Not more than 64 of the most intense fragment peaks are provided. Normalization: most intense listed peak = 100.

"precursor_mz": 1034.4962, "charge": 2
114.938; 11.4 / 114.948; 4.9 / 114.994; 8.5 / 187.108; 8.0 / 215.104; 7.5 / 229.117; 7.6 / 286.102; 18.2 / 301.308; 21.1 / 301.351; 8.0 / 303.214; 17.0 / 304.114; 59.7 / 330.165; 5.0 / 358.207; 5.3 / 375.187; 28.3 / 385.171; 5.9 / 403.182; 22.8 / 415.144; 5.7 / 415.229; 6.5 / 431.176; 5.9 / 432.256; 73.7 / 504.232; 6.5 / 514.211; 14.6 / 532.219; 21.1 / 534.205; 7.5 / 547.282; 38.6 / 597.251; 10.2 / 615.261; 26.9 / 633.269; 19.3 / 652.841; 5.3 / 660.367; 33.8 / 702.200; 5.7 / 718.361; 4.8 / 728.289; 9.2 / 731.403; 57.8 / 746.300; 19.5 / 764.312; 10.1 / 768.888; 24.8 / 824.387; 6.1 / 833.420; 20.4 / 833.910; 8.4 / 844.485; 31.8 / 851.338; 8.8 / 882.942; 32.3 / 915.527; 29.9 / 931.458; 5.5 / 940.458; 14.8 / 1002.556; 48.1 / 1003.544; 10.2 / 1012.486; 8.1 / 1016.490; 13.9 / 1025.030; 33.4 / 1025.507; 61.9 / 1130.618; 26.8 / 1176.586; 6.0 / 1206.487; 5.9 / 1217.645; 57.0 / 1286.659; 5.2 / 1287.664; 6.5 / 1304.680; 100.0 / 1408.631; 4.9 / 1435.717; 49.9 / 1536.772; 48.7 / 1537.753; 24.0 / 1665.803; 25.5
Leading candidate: TSDVETMSSQSALALDERK, 0.99
Modifications: none | Calculated mass: 2066.9790 Da | Intensity explained: 78% | Bond coverage: 16 of 18 | Protein match: Microtubule-associated protein 1B (Map1b, P14873) | Protein positions: 1473-1491 | Precursor neutral mass: 2066.978 Da
Fragment matches:
114.938; 11.4 = ? / 114.948; 4.9 = ? / 114.994; 8.5 = ? / 187.108; 8.0 = int. DV-CO / 215.104; 7.5 = int. DV / 229.117; 7.6 = int. VE / 286.102; 18.2 = b3-H2O / 301.308; 21.1 = ? / 301.351; 8.0 = ? / 303.214; 17.0 = y2 / 304.114; 59.7 = b3 / 330.165; 5.0 = int. VET / 358.207; 5.3 = ? / 375.187; 28.3 = a4 / 385.171; 5.9 = b4-H2O / 403.182; 22.8 = b4 / 415.144; 5.7 = ? / 415.229; 6.5 = y3-NH3 / 431.176; 5.9 = int. SDVE / 432.256; 73.7 = y3 / 504.232; 6.5 = a5 / 514.211; 14.6 = b5-H2O / 532.219; 21.1 = b5 / 534.205; 7.5 = ? / 547.282; 38.6 = y4 / 597.251; 10.2 = ? / 615.261; 26.9 = b6-H2O / 633.269; 19.3 = b6 / 652.841; 5.3 = y12 2+ / 660.367; 33.8 = y5 / 702.200; 5.7 = ? / 718.361; 4.8 = y13 2+ / 728.289; 9.2 = ? / 731.403; 57.8 = y6 / 746.300; 19.5 = b7-H2O / 764.312; 10.1 = b7 / 768.888; 24.8 = y14 2+ / 824.387; 6.1 = ? / 833.420; 20.4 = ? / 833.910; 8.4 = ? / 844.485; 31.8 = y7 / 851.338; 8.8 = b8 / 882.942; 32.3 = y16 2+ / 915.527; 29.9 = y8 / 931.458; 5.5 = y17-H2O 2+ / 940.458; 14.8 = y17 2+ / 1002.556; 48.1 = y9 / 1003.544; 10.2 = ? / 1012.486; 8.1 = ? / 1016.490; 13.9 = ? / 1025.030; 33.4 = ? / 1025.507; 61.9 = ? / 1130.618; 26.8 = y10 / 1176.586; 6.0 = ? / 1206.487; 5.9 = b12-H2O / 1217.645; 57.0 = y11 / 1286.659; 5.2 = y12-H2O / 1287.664; 6.5 = y12-NH3 / 1304.680; 100.0 = y12 / 1408.631; 4.9 = b14 / 1435.717; 49.9 = y13 / 1536.772; 48.7 = y14 / 1537.753; 24.0 = ? / 1665.803; 25.5 = y15

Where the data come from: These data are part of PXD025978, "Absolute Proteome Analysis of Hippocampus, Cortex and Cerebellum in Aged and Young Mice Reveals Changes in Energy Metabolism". Source species: Mus musculus. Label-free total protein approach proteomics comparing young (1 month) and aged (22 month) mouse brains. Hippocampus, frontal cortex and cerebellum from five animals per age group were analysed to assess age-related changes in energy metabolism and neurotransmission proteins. Sample conditions: strain: C57BL/10J; extract: SDS lysate, MED FASP LysC and trypsin digest. Digestion of the proteins employed trypsin. Mass spectrometer Q Exactive HF, fragmentation HCD.